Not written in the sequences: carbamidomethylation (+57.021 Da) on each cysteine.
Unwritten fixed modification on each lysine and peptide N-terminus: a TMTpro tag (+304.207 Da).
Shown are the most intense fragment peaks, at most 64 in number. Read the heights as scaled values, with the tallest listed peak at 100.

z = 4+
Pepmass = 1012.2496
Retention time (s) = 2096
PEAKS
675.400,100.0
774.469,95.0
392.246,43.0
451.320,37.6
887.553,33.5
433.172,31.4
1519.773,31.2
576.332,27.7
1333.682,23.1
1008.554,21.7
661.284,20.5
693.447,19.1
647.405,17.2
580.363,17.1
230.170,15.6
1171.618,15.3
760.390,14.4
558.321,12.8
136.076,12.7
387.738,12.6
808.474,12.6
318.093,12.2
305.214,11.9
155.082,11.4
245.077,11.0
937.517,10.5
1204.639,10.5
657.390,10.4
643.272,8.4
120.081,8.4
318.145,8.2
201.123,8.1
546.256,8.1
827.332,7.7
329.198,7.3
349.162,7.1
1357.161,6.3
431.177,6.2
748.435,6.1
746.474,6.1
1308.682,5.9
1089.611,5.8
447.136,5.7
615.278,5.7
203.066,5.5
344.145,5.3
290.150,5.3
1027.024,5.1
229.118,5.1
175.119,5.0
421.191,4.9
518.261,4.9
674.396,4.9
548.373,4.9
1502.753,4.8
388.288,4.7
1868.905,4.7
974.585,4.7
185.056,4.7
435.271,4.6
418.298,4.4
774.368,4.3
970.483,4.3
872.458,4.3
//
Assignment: SPSVVISDDEPGYDLDLFCIPNHYAEDLEK 0.99
Calculated mass: 4044.9800 Da | Matched intensity: 87% | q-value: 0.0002 | Protein match: Hypoxanthine-guanine phosphoribosyltransferase (Hprt1, P00493) | Measured neutral mass: 4044.969 Da
Explained peaks:
m/z 451.32: y1
m/z 580.36: y2
m/z 693.45: y3
m/z 808.47: y4
m/z 937.52: y5
m/z 1008.55: y6
m/z 1171.62: y7
m/z 1308.68: y8
m/z 1519.77: y10
m/z 760.39: y10++
m/z 970.48: y13++
m/z 1027.02: y14++
m/z 1357.16: y20++
m/z 392.25: b1
m/z 576.33: b3
m/z 675.40: b4
m/z 774.47: b5
m/z 887.55: b6
m/z 974.59: b7
m/z 1089.61: b8
m/z 1204.64: b9
m/z 1333.68: b10
m/z 1502.75: y10-NH3
m/z 558.32: b3-H2O
m/z 657.39: b4-H2O
m/z 647.41: a4
m/z 746.47: a5
m/z 155.08: int(PG)
m/z 185.06: int(SD-H2O)
m/z 201.12: int(IS)
m/z 203.07: int(SD)
m/z 229.12: int(DL)
m/z 245.08: int(DE)
m/z 318.09: int(SDD)
m/z 318.15: int(PGY)
m/z 344.15: int(DLD)
m/z 349.16: int(PNH)
m/z 421.19: int(LFC)
m/z 431.18: int(ISDD)
m/z 433.17: int(PGYD)
m/z 447.14: int(SDDE)
m/z 546.26: int(PGYDL)
m/z 661.28: int(PGYDLD)
m/z 120.08: imm F
m/z 136.08: imm Y
m/z 305.21: intact tag

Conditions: The sample analysed here came from Mus musculus. Sample conditions: strain: C57BL/6J; material: embryonic heart ventricle; time: embryonic day 15.5; multiplexed genotypes: wild type and homozygous Actn2 p.Met228Thr (6 each). Digestion enzyme: trypsin. Instrument for these spectra: Q Exactive HF.